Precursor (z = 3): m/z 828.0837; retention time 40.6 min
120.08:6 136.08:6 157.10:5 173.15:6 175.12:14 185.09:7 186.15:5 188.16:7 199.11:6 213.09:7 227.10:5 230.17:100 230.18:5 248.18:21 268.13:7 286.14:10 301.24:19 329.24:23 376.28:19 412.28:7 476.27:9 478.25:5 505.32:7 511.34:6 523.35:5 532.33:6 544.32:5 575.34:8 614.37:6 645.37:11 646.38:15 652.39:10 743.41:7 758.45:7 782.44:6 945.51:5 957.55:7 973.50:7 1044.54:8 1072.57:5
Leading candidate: (+229.16)-VM(+15.99)VATQQEMM(+15.99)DAQLTLQQR
ID confidence: weak, 50%
Alternatives: (+229.16)-VM(+15.99)VATQQEM(+15.99)MDAQLTLQQR (weak, 50%)
These differ only in where the modification sits.
Species: Rattus norvegicus; Measured neutral mass: 2481.229 Da
Matched peaks under the best match: 230.17: whole tag, 329.24: b(1), 301.24: a(1), 646.38: b(4), 175.12: y(1), 645.37: y(5), 476.27: b(2), 575.34: b(3), 758.45: y(6), 957.55: y(8), 412.28: b(2)-CH4SO, 511.34: b(3)-CH4SO, 544.32: y(4), 1072.57: y(9)

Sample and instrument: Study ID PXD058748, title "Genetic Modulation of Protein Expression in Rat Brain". Sample: Rattus norvegicus. Recorded for this sample: material: whole brain. Cleavage enzyme: trypsin. Mass spectrometer Orbitrap Fusion, fragmentation HCD.